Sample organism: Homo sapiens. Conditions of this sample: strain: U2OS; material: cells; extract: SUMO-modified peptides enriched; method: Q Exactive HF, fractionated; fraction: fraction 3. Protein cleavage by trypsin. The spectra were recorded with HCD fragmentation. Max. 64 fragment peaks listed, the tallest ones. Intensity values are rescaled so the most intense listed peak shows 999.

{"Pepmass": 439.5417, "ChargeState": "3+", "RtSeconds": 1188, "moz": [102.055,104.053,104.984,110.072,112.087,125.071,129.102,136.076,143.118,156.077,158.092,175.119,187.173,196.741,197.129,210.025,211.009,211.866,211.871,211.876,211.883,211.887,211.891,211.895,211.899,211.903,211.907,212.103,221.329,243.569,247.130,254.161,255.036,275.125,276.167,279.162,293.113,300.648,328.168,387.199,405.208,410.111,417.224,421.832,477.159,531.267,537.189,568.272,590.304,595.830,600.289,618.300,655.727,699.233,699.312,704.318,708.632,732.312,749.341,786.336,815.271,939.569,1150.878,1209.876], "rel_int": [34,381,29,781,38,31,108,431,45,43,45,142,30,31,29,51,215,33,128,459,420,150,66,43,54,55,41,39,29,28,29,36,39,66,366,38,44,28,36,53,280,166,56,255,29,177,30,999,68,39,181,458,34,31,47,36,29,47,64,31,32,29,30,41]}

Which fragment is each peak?
y1 175.119, y2 276.167, y3 405.208, y4 568.272, y5 699.312, b2 254.161, b3 417.224, b4 531.267, b5 618.300, b6 749.341, y1-NH3 158.092, y3-H2O 387.199, b5-H2O 600.289, b5-H2O^2+ 300.648, b6-NH3 732.312, a5 590.304, internal YE 293.113, imm(E) 102.055, imm(M) 104.053, imm(R-NH3) 112.087, imm(Y) 136.076

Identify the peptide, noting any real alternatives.
  RPYNSMYETR: confident